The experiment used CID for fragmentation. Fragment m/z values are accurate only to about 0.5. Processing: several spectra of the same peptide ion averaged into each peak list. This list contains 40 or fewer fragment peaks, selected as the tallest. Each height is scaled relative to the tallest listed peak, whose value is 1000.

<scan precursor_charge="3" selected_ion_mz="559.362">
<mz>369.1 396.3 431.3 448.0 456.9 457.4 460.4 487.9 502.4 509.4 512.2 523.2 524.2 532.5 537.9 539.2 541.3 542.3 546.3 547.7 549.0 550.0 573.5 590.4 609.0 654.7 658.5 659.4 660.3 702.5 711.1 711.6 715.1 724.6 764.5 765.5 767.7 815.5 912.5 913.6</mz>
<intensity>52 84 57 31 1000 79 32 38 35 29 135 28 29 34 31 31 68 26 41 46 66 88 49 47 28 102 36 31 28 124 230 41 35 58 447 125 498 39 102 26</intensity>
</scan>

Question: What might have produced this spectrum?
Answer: AALIKPGIPLEIVLTK, secure

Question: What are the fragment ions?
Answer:
369.1  b(4)
456.9  y(8)^2
460.4  y(4)
487.9  b(10)^2
512.2  y(14)^3
573.5  y(5)
590.4  y(11)^2
609.0  b(12)^2
654.7  y(12)^2
658.5  b(13)^2
702.5  y(6)
711.1  y(13)^2
715.1  b(14)^2
764.5  b(8)
767.7  y(14)^2
815.5  y(7)
912.5  y(8)
913.6  y(8)+i

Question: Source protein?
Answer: Heat shock protein 70 homolog lhs1 (SPAC1F5.06, Q10061), residues 36 to 51.

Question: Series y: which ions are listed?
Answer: y4, y5, y6, y7, y8, y11, y12, y13 and y14.

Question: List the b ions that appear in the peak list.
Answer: b4, b8, b10, b12, b13 and b14.